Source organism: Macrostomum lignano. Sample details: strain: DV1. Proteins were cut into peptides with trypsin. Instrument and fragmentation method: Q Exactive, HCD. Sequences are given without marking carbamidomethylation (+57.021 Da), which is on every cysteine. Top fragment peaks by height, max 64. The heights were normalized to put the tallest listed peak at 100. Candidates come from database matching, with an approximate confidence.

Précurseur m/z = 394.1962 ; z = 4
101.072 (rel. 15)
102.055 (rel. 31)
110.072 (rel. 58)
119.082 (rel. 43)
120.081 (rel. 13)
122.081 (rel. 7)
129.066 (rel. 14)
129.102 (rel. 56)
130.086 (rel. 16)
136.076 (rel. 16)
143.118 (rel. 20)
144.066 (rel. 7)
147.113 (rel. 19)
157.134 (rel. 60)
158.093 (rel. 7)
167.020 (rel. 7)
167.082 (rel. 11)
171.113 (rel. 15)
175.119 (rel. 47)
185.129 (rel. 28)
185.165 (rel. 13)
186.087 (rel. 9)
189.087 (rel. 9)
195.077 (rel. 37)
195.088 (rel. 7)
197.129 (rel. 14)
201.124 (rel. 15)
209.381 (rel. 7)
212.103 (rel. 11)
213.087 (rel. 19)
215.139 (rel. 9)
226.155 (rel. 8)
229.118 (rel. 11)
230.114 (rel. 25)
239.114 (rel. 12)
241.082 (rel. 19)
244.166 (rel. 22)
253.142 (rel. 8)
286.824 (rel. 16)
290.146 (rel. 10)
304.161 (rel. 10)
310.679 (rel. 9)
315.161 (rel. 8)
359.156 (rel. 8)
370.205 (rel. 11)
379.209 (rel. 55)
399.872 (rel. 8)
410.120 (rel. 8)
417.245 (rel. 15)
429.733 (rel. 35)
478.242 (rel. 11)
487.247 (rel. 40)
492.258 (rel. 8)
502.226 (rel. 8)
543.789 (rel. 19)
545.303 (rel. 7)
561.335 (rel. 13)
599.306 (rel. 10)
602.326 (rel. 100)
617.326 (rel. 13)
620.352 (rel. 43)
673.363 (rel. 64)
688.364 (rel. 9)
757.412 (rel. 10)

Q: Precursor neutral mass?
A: 1572.756 Da, which is the difference m/z − 1.00728 multiplied by 4.

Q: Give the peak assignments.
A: 147.113 (y1), 244.166 (y2), 620.352 (y5), 310.679 (y5++), 757.412 (y6), 379.209 (y6++), 253.142 (y6+++), 429.733 (y7++), 286.824 (y7+++), 487.247 (y8++), 543.789 (y9++), 230.114 (b2), 359.156 (b3), 129.102 (y1-H2O), 130.086 (y1-NH3), 226.155 (y2-H2O), 478.242 (y8-H2O++), 599.306 (y10-H2O++), 212.103 (b2-H2O), 213.087 (b2-NH3), 101.072 (imm(Q)), 102.055 (imm(E)), 110.072 (imm(H)), 136.076 (imm(Y))

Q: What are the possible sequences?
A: TQEELDTHGRYPK - secure, 99%

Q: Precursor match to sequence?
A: +1.6 ppm, based on a calculated m/z of 394.1956.

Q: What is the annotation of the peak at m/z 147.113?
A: For m/z 147.113, the assignment is y1: the last residue (K), charge 1+.

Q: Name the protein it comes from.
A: Rhodanese domain-containing protein (BOX15_Mlig024498g1, A0A267FDH2), residues 26 to 38 (not unique: other genes encoding it, 1).